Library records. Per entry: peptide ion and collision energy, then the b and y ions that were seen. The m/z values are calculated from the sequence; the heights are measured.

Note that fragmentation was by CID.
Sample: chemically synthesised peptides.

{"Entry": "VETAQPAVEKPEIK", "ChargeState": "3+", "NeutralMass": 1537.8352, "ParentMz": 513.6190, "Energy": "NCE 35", "x": [229.118, 260.197, 330.166, 505.798, 569.827, 605.346, 640.330, 655.869, 720.391], "int": [100, 70, 10, 50, 40, 90, 20, 999, 80], "annotation": ["b2", "y2", "b3", "y9++", "y10++", "y11++", "b12++", "y12++", "y13++"]}

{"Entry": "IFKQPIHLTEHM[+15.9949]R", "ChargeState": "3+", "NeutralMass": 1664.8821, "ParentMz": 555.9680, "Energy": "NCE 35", "x": [175.119, 261.160, 322.154, 345.155, 389.255, 401.697, 432.758, 459.213, 470.227, 489.300, 517.313, 526.769, 539.824, 575.295, 588.256, 604.345, 639.325, 672.875, 689.304, 703.372, 727.450, 746.392, 776.906, 802.388, 864.509, 939.447, 1149.583], "int": [20, 80, 10, 20, 40, 40, 60, 70, 140, 90, 150, 30, 70, 220, 50, 80, 170, 40, 180, 999, 30, 30, 310, 100, 40, 30, 30], "annotation": ["y1", "b2", "y2", "y5++", "b3", "y6++", "b7++", "y3", "y7++", "b8++", "b4", "y8++", "b9++", "y9++", "y4", "b10++", "y10++", "b11++", "y5", "y11++", "b6", "b12++", "y12++", "y6", "b7", "y7", "y9"]}

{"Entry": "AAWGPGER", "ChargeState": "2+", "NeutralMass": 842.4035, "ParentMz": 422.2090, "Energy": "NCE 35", "x": [143.081, 329.161, 351.172, 386.182, 458.236, 515.257, 701.337], "int": [20, 100, 999, 200, 200, 280, 120], "annotation": ["b2", "b3", "y6++", "b4", "y4", "y5", "y6"]}

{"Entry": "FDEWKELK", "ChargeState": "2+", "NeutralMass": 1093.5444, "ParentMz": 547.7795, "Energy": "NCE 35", "x": [259.171, 260.197, 263.103, 352.211, 353.663, 389.239, 392.145, 416.732, 418.185, 474.727, 517.334, 578.225, 703.414, 706.320, 832.456, 835.362, 947.483, 948.446], "int": [40, 959, 470, 30, 30, 210, 250, 270, 20, 669, 350, 150, 490, 130, 589, 999, 260, 400], "annotation": ["y4++", "y2", "b2", "y5++", "b5++", "y3", "b3", "y6++", "b6++", "b7++", "y4", "b4", "y5", "b5", "y6", "b6", "y7", "b7"]}

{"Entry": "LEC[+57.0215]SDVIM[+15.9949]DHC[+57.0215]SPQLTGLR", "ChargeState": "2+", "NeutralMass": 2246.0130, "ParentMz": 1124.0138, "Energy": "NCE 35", "x": [704.292, 772.371, 784.468, 817.376, 871.500, 1031.530, 1079.438, 1168.589, 1216.497, 1283.616, 1376.528, 1430.651, 1463.560, 1543.736], "int": [166, 166, 999, 166, 999, 666, 500, 999, 166, 500, 166, 333, 166, 166], "annotation": ["b6", "y13++", "y7", "b7", "y8", "y9", "b9", "y10", "b10", "y11", "b11", "y12", "b12", "y13"]}

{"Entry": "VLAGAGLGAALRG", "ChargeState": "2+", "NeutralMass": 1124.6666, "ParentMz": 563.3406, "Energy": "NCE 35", "x": [213.160, 232.140, 284.197, 329.206, 341.218, 345.224, 412.255, 416.262, 421.746, 457.264, 469.277, 487.299, 513.806, 525.825, 544.320, 582.361, 639.382, 657.404, 710.420, 714.426, 781.457, 785.463, 842.484, 894.541, 913.521], "int": [100, 70, 60, 10, 50, 110, 150, 190, 10, 370, 230, 190, 90, 999, 829, 280, 90, 150, 120, 500, 100, 120, 230, 90, 440], "annotation": ["b2", "y2", "b3", "y7++", "b4", "y3", "b5", "y4", "y10++", "y11++", "b6", "y5", "y12++", "b12++", "y6", "b7", "b8", "y7", "b9", "y8", "b10", "y9", "y10", "b11", "y11"]}